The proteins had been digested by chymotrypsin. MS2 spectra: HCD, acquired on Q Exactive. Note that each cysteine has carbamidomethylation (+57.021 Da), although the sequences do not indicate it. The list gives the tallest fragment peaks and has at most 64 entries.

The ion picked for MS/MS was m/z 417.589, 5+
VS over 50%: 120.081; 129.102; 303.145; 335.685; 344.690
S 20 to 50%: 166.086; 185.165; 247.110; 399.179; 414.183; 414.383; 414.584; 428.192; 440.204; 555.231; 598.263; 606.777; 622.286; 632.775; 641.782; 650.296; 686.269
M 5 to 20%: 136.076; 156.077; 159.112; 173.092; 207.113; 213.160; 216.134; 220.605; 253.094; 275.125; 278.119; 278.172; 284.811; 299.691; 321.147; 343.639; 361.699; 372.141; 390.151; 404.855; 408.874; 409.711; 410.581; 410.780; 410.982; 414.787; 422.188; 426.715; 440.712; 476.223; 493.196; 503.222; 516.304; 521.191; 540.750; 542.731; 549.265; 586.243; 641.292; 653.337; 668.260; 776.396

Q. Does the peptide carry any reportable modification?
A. The answer is no.

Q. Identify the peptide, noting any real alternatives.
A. KSKSEEAHAEDSVMDHHF [99%]

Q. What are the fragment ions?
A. 120.081 is imm. F, 303.145 is y2, 641.782 is b12-NH3++, 686.269 is y5, 555.231 is y4, 414.183 is p-NH3^5, 166.086 is y1, 440.204 is y3, 598.263 is b11-NH3++, 650.296 is b12++, 414.383 is p-NH3^5 M+1, 606.777 is b11++, 414.584 is p-NH3^5 M+2, 275.125 is internal HH, 343.639 is y5++, 440.712 is b8-NH3++, 641.292 is b12-H2O++, 521.191 is internal MDHH, 216.134 is b2, 390.151 is internal DHH, 414.787 is p-NH3^5 M+3, 253.094 is internal DH, 404.855 is b11+++, 220.605 is y3++, 668.260 is y5-H2O, 540.750 is b10-NH3++, 278.119 is y4++, 549.265 is b10++

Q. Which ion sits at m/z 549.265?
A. m/z 549.265 is labelled b10++, which refers to the first 10 residues (KSKSEEAHAE), charge 2+.

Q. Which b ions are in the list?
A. b2, b10, b11 and b12.

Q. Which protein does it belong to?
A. SERPINE1 mRNA-binding protein 1 (SERBP1, Q8NC51), residues 327 to 344.